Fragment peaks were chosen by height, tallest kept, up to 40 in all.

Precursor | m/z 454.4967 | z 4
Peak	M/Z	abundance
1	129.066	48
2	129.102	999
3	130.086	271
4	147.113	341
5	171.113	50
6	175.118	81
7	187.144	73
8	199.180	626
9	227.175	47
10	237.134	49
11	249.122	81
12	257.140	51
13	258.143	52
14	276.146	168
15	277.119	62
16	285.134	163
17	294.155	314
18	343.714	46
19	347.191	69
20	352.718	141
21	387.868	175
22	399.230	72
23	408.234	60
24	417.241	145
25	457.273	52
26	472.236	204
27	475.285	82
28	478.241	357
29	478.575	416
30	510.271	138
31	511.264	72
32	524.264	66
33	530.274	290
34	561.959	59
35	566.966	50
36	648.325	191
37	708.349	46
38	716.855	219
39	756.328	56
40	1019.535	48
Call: IIGVHFEADETKKAEK (99%)
Mods: none
Elemental formula: C81H131N21O26
Intensity explained: 84%
Bond coverage: 10 of 15
Neutral mass: 1813.958 Da
Labelled peaks:
y1-18 129.102
y1-17 130.086
y1 147.113
internal-IG 171.113
a2 199.180
b2 227.175
internal-VH 237.134
internal-FE-28 249.122
internal-HF-28 257.140
y2-18 258.143
internal-FE 277.119
internal-HF 285.134
internal-GVH 294.155
y6-18^2 343.714
y3 347.191
y6^2 352.718
y7-18^2 408.234
y7^2 417.241
y4-18 457.273
y4 475.285
y12^3 478.241
y12^3 isotope 478.575
y9^2 510.271
y13^3 511.264
y14^3 530.274
y11^2 648.325
y12-17^2 708.349
y12^2 716.855
y9 1019.535

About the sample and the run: The biological source of the sample is Trichoplax sp. H2. Recorded for this sample: material: whole animals. Digestion enzyme: trypsin. Mass spectrometer Q Exactive, fragmentation HCD.